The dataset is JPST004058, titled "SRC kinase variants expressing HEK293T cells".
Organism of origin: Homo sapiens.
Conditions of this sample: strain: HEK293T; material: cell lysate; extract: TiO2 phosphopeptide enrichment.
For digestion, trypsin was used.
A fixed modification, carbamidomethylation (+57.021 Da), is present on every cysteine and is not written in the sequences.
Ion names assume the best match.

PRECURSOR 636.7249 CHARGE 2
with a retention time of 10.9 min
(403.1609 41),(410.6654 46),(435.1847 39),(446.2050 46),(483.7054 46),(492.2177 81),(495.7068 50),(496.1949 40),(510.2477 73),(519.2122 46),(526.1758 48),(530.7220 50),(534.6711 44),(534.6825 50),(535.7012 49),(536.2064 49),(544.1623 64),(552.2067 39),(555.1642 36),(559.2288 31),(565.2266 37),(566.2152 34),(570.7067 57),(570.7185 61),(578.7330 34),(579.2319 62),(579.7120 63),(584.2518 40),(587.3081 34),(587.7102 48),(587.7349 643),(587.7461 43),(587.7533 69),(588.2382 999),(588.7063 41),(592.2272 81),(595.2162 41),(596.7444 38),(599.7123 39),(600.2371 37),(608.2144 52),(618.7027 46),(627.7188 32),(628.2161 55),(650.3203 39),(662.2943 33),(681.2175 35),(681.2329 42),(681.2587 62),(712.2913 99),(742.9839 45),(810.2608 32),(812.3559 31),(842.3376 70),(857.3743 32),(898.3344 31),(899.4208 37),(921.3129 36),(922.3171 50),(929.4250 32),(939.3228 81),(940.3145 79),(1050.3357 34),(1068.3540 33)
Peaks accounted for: 526.1758 (y8-NH3++), 534.6825 (y8++), 544.1623 (y4), 559.2288 (y9-H3PO4++), 587.7349 (prec-H3PO4++), 592.2272 (b5), 599.7123 (y9-NH3++), 608.2144 (y9++), 627.7188 (prec-H2O++), 628.2161 (prec-NH3++), 681.2175 (y5), 712.2913 (y6-H3PO4), 810.2608 (y6), 857.3743 (b7), 921.3129 (y7-H2O), 939.3228 (y7), 1050.3357 (y8-H2O), 1068.3540 (y8)
Possible peptides: {"GFEEEHKDS[+79.9663]D": 0.99}
Modifications: phosphorylation on S9
Chemical formula: C49H70N13O25P
Monoisotopic mass: 1271.4343 Da
Bond coverage: 7 of 9
Observed mass: 1271.435 Da